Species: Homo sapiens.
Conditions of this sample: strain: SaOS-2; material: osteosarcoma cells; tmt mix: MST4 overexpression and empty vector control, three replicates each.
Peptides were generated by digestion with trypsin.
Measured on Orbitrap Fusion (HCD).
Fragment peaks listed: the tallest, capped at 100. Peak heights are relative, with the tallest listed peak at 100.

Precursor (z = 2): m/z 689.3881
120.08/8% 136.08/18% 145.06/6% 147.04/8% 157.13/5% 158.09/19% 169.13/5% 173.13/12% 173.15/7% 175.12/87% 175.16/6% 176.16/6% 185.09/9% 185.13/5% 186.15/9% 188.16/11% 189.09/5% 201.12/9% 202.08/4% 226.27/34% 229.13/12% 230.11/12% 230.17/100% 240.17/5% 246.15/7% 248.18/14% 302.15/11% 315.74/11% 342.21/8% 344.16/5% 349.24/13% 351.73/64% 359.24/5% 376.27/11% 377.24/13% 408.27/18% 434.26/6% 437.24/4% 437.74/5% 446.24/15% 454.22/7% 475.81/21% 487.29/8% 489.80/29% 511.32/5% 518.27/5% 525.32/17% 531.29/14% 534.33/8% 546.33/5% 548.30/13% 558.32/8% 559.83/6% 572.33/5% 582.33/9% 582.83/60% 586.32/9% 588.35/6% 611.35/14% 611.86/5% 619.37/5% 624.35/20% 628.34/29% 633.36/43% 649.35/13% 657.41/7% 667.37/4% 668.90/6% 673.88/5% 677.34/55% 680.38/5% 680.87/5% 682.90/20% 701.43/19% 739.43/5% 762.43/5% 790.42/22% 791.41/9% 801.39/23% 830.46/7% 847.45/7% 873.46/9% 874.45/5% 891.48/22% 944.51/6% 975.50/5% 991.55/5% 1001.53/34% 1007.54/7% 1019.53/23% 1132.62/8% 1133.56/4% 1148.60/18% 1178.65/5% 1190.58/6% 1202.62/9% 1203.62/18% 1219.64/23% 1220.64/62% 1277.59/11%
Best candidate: (+229.16)-FGNEITQLAR - near certain, 99%
Mods: a TMT 6/10/11-plex tag on the N-terminus; Molecular formula: C58[13C]4H101N16[15N]O18; Precursor mass error: +0.1 ppm; Cleavages seen: 9 of 9; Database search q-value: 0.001; Protein match: Nuclear protein localization protein 4 homolog (NPLOC4, Q8TAT6); Order taken from the database: none
Fragment annotation:
cleaved tag	230.17
y1+	175.12
b4+	677.34
y9+	1001.53
b7+	1019.53
b6+	891.48
b5+	790.42
y1-NH3+	158.09
y6+	701.43
b3-NH3+	531.29
b3+	548.30
a4+	649.35
a1+	349.24
b1+	377.24
y2-NH3+	229.13
b6-H2O+	873.46
imm. F	120.08
b8+	1132.62
y3-NH3+	342.21
y4+	487.29
y7+	830.46
y2+	246.15
y5+	588.35
b2+	434.26
y8+	944.51
p-H2O++	680.38
a5+	762.43
y3+	359.24
b6-NH3+	874.45
p-NH3++	680.87